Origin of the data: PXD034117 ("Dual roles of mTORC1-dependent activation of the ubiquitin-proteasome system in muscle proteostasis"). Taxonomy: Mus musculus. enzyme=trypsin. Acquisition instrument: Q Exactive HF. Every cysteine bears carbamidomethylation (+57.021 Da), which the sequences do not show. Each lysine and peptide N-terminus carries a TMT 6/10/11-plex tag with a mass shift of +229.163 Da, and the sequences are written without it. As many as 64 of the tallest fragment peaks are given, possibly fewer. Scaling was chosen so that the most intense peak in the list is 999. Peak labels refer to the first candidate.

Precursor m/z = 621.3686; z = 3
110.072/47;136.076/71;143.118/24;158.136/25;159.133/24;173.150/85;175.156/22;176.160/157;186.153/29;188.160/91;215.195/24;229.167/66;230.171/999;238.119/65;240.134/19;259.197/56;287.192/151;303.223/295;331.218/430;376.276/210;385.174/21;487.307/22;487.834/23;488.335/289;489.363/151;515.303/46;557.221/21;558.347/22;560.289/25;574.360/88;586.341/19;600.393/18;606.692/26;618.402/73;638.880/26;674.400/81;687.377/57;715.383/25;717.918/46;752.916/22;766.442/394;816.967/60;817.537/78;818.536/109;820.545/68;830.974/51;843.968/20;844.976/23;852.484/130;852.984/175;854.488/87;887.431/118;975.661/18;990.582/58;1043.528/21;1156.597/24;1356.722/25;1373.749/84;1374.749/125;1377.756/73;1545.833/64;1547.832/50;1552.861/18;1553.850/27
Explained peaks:
ion	m/z
y1 +K	376.276
y2 +L	489.363
y3 +E	618.402
y4 +K	975.661
y4^2+	488.335
y6^2+ +GD	574.360
y7^2+ +E	638.880
y8^2+ +A	674.400
y9^2+ +S	717.918
y10^2+ +P	766.442
b1 +T	331.218
b3 +PS	515.303
b4 +A	586.341
b5 +E	715.383
b7 +GD	887.431
b9^2+ +KE	687.377
y3-H2O	600.393
a1	303.223
a3	487.307
a4	558.347
int. PSAE	385.174
int. PSAEGD	557.221
whole tag	230.171
Suggested sequence: TPSAEGDKELK - confident, 99%
Formula: C73[13C]12H143N16[15N]3O26 | Theoretical neutral mass: 1861.0765 Da | Bonds covered: 9 of 10 | Source protein: Transforming, acidic coiled-coil containing protein 2 (Tacc2, E9Q8T1) | Protein's organism: Mus musculus | Observed mass: 1861.084 Da | Order not fixed by the main ion series: G6-D7